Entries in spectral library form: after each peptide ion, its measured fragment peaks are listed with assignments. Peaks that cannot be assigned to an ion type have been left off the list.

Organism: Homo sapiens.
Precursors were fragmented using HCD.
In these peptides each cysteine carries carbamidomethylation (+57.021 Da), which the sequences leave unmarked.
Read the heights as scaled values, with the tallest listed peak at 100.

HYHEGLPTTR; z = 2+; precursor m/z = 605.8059
- 110.0725 [27] "immonium H"
- 136.0768 [3] "immonium Y"
- 175.1210 [14] "y1+"
- 273.1381 [19] "a2+"
- 276.1658 [2] "y2+"
- 301.1323 [35] "b2+"
- 312.6332 [9] "b5++"
- 377.2206 [13] "y3+"
- 430.1780 [3] "int YHE"
- 455.7439 [10] "y8++"
- 457.2470 [4] "y4-NH3+"
- 474.2715 [100] "y4+"
- 537.2792 [12] "y9++"
- 587.3559 [3] "y5+"
- 596.8082 [4] "prec-H2O++"
- 624.2532 [3] "b5+"
- 644.3804 [29] "y6+"
- 737.3503 [5] "b6+"
- 773.4240 [27] "y7+"
- 910.4839 [40] "y8+"
- 1073.5474 [17] "y9+"
Assignment confidence: 0.99

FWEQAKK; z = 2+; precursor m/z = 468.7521
- 120.0815 [100] "immonium F"
- 129.1029 [47] "y1-H2O+"
- 130.0869 [12] "y1-NH3+"
- 147.1133 [14] "y1+"
- 159.0923 [18] "immonium W"
- 200.1036 [3] "int QA"
- 200.1402 [24] "int AK"
- 240.0987 [12] "int EQ-H2O"
- 257.1980 [5] "y2-H2O+"
- 258.1089 [6] "int EQ"
- 275.2090 [13] "y2+"
- 306.1613 [55] "a2+"
- 311.1372 [12] "int EQA-H2O"
- 316.1299 [6] "int WE"
- 328.1992 [4] "int QAK"
- 328.2353 [2] "y3-H2O+"
- 329.1470 [6] "int EQA"
- 334.1564 [28] "b2+"
- 346.2465 [15] "y3+"
- 386.7046 [5] "y6-NH3++"
- 395.2181 [7] "y6++"
- 444.1899 [6] "int WEQ"
- 456.2953 [7] "y4-H2O+"
- 457.2798 [8] "y4-NH3+"
- 463.1992 [3] "b3+"
- 474.3056 [14] "y4+"
- 515.2274 [7] "int WEQA"
- 585.3380 [33] "y5-H2O+"
- 603.3488 [74] "y5+"
- 662.2943 [2] "b5+"
- 771.4196 [2] "y6-H2O+"
- 772.4031 [3] "y6-NH3+"
- 789.4287 [39] "y6+"
Assignment confidence: 0.99

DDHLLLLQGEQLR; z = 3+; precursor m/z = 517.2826
- 110.0715 [2] "immonium H"
- 158.0921 [2] "y1-NH3+"
- 159.0762 [2] "int GE-CO"
- 169.0605 [2] "int GE-H2O"
- 175.1187 [12] "y1+"
- 187.0707 [3] "int GE"
- 199.1803 [3] "int LL-CO"
- 227.1752 [1] "int LL"
- 242.1490 [4] "int LQ"
- 251.1496 [2] "int HL"
- 271.1757 [3] "y2-NH3+"
- 288.2025 [7] "y2+"
- 297.1180 [1] "int QGE-H2O"
- 315.1292 [4] "int QGE"
- 350.1088 [4] "b3-H2O+"
- 354.1889 [1] "b6++"
- 356.6897 [16] "y6-H2O++"
- 364.2346 [1] "int HLL"
- 365.6947 [1] "y6++"
- 366.1768 [2] "int DHL"
- 368.1193 [19] "b3+"
- 399.2342 [4] "y3-NH3+"
- 410.7299 [1] "b7++"
- 416.2605 [17] "y3+"
- 453.2085 [4] "a4+"
- 463.1924 [3] "b4-H2O+"
- 479.2606 [2] "int DHLL"
- 481.2032 [34] "b4+"
- 527.2897 [1] "y4-H2O+"
- 545.3036 [9] "y4+"
- 566.2935 [6] "a5+"
- 576.2753 [3] "b5-H2O+"
- 584.3127 [1] "y5-H2O+"
- 585.2993 [3] "y5-NH3+"
- 594.2873 [64] "b5+"
- 602.3246 [100] "y5+"
- 679.3751 [8] "a6+"
- 689.3602 [3] "b6-H2O+"
- 707.3707 [67] "b6+"
- 712.3730 [6] "y6-H2O+"
- 713.3567 [36] "y6-NH3+"
- 730.3824 [40] "y6+"
- 792.4556 [2] "a7+"
- 820.4540 [11] "b7+"
- 843.4700 [4] "y7+"
Assignment confidence: 0.99

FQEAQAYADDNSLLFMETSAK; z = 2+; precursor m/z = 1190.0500
- 120.0819 [8] "immonium F"
- 258.1115 [9] "int QE"
- 276.1353 [54] "b2+"
- 305.1866 [8] "y3+"
- 400.1880 [9] "int EAQA"
- 405.1797 [50] "b3+"
- 406.2316 [19] "y4+"
- 476.2177 [35] "b4+"
- 535.2767 [49] "y5+"
- 587.2556 [12] "b5-NH3+"
- 604.2776 [54] "b5+"
- 666.3152 [49] "y6+"
- 675.3134 [68] "b6+"
- 813.3857 [85] "y7+"
- 838.3743 [65] "b7+"
- 909.4135 [21] "b8+"
- 926.4722 [41] "y8+"
- 1024.4490 [10] "b9+"
- 1052.4858 [14] "y19++"
- 1116.5197 [12] "y20++"
- 1181.5530 [57] "prec-NH3++"
- 1240.6195 [35] "y11+"
- 1355.6536 [36] "y12+"
- 1453.6467 [12] "b13+"
- 1470.6731 [72] "y13+"
- 1541.7268 [100] "y14+"
- 1704.8070 [79] "y15+"
- 1775.8302 [41] "y16+"
Assignment confidence: 0.99